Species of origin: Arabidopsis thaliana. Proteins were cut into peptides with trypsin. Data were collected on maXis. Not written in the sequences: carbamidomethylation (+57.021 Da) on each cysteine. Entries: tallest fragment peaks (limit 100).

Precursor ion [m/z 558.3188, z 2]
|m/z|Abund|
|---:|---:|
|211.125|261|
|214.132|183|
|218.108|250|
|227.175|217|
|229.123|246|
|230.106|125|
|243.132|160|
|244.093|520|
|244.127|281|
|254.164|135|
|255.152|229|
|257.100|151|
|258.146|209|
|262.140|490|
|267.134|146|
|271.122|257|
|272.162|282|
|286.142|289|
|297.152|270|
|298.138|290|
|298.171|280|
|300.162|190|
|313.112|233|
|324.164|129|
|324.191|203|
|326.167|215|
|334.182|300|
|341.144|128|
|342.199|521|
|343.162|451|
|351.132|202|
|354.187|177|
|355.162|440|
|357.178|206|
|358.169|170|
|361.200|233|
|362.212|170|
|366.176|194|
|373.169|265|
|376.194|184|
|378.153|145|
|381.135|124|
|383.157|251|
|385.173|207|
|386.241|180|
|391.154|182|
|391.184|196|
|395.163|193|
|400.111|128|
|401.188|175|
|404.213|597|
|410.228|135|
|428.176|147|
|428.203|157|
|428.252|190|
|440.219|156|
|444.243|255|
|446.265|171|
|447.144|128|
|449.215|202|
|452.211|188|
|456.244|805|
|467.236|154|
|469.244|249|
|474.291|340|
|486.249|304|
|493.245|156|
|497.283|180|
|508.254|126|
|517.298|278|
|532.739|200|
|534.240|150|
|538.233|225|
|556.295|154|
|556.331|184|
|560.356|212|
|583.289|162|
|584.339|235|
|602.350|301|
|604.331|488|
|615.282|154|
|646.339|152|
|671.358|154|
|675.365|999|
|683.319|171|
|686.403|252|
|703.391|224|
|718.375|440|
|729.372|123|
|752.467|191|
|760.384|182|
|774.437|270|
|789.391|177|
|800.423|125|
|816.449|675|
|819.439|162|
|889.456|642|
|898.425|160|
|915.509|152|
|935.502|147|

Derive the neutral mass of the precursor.
1114.623 Da. Working: subtract the proton mass 1.00728 from the m/z, then multiply by 2.

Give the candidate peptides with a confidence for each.
1. LLDVASIAADK (confidence 99%)

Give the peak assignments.
227.18 -> b2, 244.13 -> y2-H2O, 258.15 -> int VAS, 262.14 -> y2, 272.16 -> int ASI, 324.19 -> b3-H2O, 342.20 -> b3, 373.17 -> int DVAS, 404.21 -> y4, 517.30 -> y5, 604.33 -> y6, 675.37 -> y7, 774.44 -> y8, 889.46 -> y9

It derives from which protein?
Protein transport protein SEC23 F (SEC23F, Q8VXX0), residues 646 to 656; the same sequence is also encoded elsewhere (other genes: 2).

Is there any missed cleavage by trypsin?
No missed sites.